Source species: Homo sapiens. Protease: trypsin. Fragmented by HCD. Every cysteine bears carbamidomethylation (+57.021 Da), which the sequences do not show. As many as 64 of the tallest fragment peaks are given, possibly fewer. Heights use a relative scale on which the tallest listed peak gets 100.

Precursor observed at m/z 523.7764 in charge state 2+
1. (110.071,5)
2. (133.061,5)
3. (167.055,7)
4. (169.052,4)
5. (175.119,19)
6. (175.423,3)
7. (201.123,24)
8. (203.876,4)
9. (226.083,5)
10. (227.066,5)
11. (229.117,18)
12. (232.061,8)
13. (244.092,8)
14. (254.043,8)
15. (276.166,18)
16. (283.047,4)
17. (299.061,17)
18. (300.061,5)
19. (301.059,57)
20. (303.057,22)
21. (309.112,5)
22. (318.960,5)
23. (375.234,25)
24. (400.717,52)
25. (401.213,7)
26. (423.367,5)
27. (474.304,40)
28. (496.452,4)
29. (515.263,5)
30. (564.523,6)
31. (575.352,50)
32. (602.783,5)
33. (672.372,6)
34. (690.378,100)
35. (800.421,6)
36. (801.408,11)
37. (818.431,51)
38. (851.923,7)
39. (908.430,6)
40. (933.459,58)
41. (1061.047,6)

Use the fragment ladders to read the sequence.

For the precursor at m/z 523.7764 in charge state 2+, the neutral mass is 1045.538 Da.

We read the y series from the C-terminus, starting from water plus a proton (19.018):
y1 175.119: +156.101 = R
y2 276.166: +101.047 = T
y3 375.234: +99.068 = V
y4 474.304: +99.070 = V
y5 575.352: +101.048 = T
y6 690.378: +115.026 = tentatively D
y7 818.431: +128.053 = Q
y8 933.459: +115.028 = D
Going from the last y ion to the whole peptide (MH+): 113.09 = L/I

Sequence with mass gaps: LDQ<gap 115.026>TVVTR. Each L may be isoleucine.

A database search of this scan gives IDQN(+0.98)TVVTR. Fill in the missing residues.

115.026: N(+0.98), 115.027 by calculation
Its calculated mass is 1045.540 Da, and the precursor gives 1045.538.

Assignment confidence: firm
Ion assignments:
ion	m/z
y1+	175.119
y2+	276.166
y3+	375.234
y4+	474.304
y5+	575.352
y6+	690.378
y7+	818.431
y8+	933.459
b2+	229.117
y6-H2O+	672.372
y7-H2O+	800.421
y7-NH3+	801.408
y7-H2O++	400.717
y7-NH3++	401.213
a2+	201.123
precursor-NH3++	515.263
internal DQ	244.092